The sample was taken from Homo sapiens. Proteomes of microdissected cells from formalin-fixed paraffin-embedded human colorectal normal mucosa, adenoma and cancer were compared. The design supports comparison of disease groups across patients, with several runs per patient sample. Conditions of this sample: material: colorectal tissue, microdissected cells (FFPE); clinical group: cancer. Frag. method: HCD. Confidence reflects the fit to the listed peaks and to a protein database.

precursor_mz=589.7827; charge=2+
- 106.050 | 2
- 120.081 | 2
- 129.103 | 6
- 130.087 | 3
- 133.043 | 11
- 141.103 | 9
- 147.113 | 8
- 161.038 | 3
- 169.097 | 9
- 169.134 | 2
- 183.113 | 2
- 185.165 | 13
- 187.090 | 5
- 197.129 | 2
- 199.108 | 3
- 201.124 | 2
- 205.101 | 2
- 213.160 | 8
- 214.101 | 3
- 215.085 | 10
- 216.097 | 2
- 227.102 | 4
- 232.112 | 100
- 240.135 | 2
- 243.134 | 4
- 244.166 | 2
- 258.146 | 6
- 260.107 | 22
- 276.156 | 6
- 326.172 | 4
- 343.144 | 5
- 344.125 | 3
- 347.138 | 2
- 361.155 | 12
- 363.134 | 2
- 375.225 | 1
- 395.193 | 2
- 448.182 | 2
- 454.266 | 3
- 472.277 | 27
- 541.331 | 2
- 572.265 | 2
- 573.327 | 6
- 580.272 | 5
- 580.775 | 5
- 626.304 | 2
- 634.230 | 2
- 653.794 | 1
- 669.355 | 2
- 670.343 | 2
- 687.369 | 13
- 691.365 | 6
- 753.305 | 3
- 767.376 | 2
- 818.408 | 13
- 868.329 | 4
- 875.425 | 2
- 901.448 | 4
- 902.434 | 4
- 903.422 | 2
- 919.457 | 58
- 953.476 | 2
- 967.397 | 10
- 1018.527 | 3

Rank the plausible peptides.
C[+57.0215]VTMNTPVEK
Chance of being right: 99%

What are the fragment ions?
y1: 147.113
y2: 276.156
y3: 375.225
y4: 472.277
y5: 573.327
y6: 687.369
y7: 818.408
y8: 919.457
y9: 1018.527
b2: 260.107
b3: 361.155
y1-H2O: 129.103
y1-NH3: 130.087
y2-H2O: 258.146
y4-H2O: 454.266
y6-H2O: 669.355
y6-NH3: 670.343
y8-H2O: 901.448
y8-NH3: 902.434
b3-H2O: 343.144
a1: 133.043
a2: 232.112
precursor-H2O^2: 580.775
int PV-CO: 169.134
int VT-H2O: 183.113
int PV: 197.129
int TP: 199.108
int VT: 201.124
int NT: 216.097
int PVE: 326.172
int TMN: 347.138

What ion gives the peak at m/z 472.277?
The identity of the m/z 472.277 peak is y4: the last 4 residues (PVEK), charge 1+.

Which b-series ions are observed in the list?
b2 and b3.

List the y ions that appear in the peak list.
y1, y2, y3, y4, y5, y6, y7, y8 and y9.

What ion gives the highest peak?
The ion at m/z 232.112 is a2, corresponding to the first 2 residues (CV), charge 1+, minus CO.